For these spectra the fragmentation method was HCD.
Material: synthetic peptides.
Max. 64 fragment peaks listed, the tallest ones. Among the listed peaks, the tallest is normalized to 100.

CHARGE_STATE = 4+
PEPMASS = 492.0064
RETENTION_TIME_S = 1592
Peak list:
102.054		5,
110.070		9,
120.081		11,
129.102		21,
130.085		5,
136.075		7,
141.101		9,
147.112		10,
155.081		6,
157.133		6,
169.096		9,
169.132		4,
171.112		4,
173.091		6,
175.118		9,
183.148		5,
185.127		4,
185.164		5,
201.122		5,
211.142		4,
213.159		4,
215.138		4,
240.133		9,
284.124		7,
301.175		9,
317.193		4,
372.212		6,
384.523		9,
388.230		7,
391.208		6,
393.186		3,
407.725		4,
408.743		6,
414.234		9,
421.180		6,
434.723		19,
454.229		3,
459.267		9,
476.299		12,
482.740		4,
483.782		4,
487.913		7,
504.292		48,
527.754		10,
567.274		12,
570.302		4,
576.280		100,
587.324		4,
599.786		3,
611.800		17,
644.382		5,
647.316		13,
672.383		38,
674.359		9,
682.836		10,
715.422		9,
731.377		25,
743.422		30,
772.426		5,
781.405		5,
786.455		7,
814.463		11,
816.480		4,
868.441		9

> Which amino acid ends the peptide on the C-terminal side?
R, arginine.

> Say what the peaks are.
175.118 is y(1), 317.193 is y(3), 388.230 is y(4), 459.267 is y(5), 587.324 is y(6), 674.359 is y(7), 731.377 is y(8), 868.441 is y(9), 434.723 is y(9)++, 527.754 is y(11)++, 576.280 is y(12)++, 384.523 is y(12)+++, 611.800 is y(13)++, 647.316 is y(14)++, 682.836 is y(15)++, 487.913 is y(16)+++, 391.208 is b(3), 504.292 is b(4), 301.175 is b(5)++, 672.383 is b(6), 743.422 is b(7), 372.212 is b(7)++, 814.463 is b(8), 570.302 is y(6)-NH3, 567.274 is y(12)-H2O++, 476.299 is a(4), 644.382 is a(6), 715.422 is a(7), 786.455 is a(8), 141.101 is int PA-CO, 155.081 is int PG, 169.096 is int PA, 183.148 is int LP-CO, 201.122 is int SL, 211.142 is int LP, 240.133 is int PAA, 284.124 is int PGE, 421.180 is int PGEH, 102.054 is imm E, 110.070 is imm H, 120.081 is imm F

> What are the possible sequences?
RFSLPAAAPGEHGSQAAAAR
P(correct): 99%

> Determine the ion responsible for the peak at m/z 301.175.
m/z 301.175 is b(5)++: the first 5 residues (RFSLP), charge 2+.

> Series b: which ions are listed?
b3, b4, b5, b6, b7 and b8.

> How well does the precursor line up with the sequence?
Theoretical m/z 492.0067; mass error -0.6 ppm.

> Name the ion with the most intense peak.
The annotation at m/z 576.280 is y(12)++, which stands for the last 12 residues (PGEHGSQAAAAR), charge 2+.